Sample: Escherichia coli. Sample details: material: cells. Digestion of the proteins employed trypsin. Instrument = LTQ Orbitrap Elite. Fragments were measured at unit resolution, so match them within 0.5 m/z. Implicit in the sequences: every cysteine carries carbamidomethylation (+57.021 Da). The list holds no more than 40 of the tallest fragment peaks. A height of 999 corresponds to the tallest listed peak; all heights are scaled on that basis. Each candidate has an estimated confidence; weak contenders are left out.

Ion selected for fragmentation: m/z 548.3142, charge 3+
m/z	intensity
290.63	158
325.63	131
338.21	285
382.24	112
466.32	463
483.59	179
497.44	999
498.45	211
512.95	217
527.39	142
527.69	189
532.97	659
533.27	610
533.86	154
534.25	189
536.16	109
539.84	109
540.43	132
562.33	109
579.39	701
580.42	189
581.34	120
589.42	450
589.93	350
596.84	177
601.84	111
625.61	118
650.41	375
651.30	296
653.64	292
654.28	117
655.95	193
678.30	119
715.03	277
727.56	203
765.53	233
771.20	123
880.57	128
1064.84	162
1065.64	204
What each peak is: 466.32 b4; 532.97 y9(2+); 562.33 b5-17; 579.39 b5; 580.42 b5 13C; 589.42 y10(2+); 678.30 b12(2+) or y12-18(2+)
Sequence: RLVPLQGFELDSLR
Est. probability: 0.60
Neutral mass: 1641.921 Da